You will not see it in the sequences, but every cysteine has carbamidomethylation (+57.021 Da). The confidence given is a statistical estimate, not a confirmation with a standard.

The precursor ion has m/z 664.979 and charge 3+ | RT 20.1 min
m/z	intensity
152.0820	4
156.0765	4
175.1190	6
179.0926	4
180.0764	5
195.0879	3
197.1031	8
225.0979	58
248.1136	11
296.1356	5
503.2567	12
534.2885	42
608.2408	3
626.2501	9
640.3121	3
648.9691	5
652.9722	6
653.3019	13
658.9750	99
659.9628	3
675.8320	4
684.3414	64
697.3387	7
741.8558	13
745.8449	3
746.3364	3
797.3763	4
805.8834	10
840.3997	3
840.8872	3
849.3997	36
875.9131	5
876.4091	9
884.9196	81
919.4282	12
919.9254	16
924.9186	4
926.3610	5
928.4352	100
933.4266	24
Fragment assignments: 175.1190 is y1 +R, 503.2567 is y5, 640.3121 is y6 +H, 697.3387 is y7 +G, 534.2885 is y10 2+ +TIR, 684.3414 is y13 2+ +GQD, 741.8558 is y14 2+ +D, 805.8834 is y15 2+ +Q, 849.3997 is y16 2+ +S, 884.9196 is y17 2+ +A, 928.4352 is y18 2+ +S, 225.0979 is b2 +HS, 296.1356 is b3 +A, 626.2501 is b6 +SQD, 926.3610 is b9 +GQD, 745.8449 is b14 2+, 675.8320 is y13-NH3 2+, 797.3763 is y15-NH3 2+, 840.3997 is y16-H2O 2+, 840.8872 is y16-NH3 2+, 875.9131 is y17-H2O 2+, 876.4091 is y17-NH3 2+, 919.4282 is y18-H2O 2+, 919.9254 is y18-NH3 2+, 608.2408 is b6-H2O, 197.1031 is a2, 658.9750 is parent-H2O 3+, 195.0879 is int(GH)
Top candidate: HSASQDGQDTIRGHPGSSR
Confidence: near certain
Modified residues: none
Theoretical neutral mass: 1991.9158 Da
Explained intensity: 88%
Bonds covered: 11 of 18
Source protein: Filaggrin (FLG, P20930)
Species: Homo sapiens
Measured neutral mass: 1991.915 Da

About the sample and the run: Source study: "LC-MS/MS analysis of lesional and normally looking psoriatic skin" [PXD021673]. The sample comes from Homo sapiens. Conditions of this sample: material: healthy skin; clinical group: healthy volunteer. Digestion protease: trypsin. Acquisition details: instrument Q Exactive, fragmentation HCD.